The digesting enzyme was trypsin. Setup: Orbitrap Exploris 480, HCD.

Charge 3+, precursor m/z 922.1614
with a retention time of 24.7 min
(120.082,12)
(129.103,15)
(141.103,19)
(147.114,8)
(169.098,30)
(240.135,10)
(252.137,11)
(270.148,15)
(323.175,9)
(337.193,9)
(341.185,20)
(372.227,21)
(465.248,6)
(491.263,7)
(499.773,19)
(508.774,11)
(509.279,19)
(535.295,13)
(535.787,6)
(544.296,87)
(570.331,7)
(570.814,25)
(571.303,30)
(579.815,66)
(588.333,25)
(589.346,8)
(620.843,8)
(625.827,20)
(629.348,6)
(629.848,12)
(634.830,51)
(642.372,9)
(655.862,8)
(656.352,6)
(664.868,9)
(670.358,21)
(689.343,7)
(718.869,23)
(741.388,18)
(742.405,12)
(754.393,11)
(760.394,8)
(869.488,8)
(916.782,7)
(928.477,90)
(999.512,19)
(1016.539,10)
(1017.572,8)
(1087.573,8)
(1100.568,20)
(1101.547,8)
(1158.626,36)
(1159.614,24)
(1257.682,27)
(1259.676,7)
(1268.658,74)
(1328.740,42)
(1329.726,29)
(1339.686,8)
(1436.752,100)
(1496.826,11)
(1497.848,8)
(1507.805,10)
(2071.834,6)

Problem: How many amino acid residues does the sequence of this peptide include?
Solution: 29 amino acid residues.

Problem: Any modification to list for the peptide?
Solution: Modifications to report: none.

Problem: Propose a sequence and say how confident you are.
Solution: KSTVATPPSFAAVAPAPATAPAATSEPQK (99%)

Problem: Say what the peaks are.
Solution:
147.114	y1
372.227	y3
689.343	y6
760.394	y7
928.477	y9
999.512	y10
1100.568	y11
1268.658	y13
634.830	y13++
1339.686	y14
670.358	y14++
1436.752	y15
718.869	y15++
1507.805	y16
754.393	y16++
588.333	b6
869.488	b9
1016.539	b10
508.774	b10++
1087.573	b11
544.296	b11++
1158.626	b12
579.815	b12++
1257.682	b13
629.348	b13++
1328.740	b14
664.868	b14++
1496.826	b16
129.103	y1-H2O
491.263	y10-H2O++
625.827	y13-H2O++
570.331	b6-H2O
571.303	b6-NH3
499.773	b10-H2O++
535.295	b11-H2O++
535.787	b11-NH3++
570.814	b12-H2O++
620.843	b13-NH3++
655.862	b14-H2O++
656.352	b14-NH3++
141.103	AP-CO internal
169.098	AP internal
240.135	APA internal
252.137	ATP-H2O internal
270.148	ATP internal
341.185	APAT internal
509.279	PAPATA internal
120.082	imm. F

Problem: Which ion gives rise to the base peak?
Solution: The ion at m/z 1436.752 is y15, corresponding to the last 15 residues (PAPATAPAATSEPQK), charge 1+.

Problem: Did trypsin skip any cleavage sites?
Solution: The number of missed sites is 1: after K1.

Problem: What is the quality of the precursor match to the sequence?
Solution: Calculation gives m/z 922.1554, hence an error of +6.5 ppm.

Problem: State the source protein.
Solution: DUF1049 domain-containing protein (C3Y92_10210, A0A4P6I1C9, Solidesulfovibrio carbinolicus), residues 98 to 126.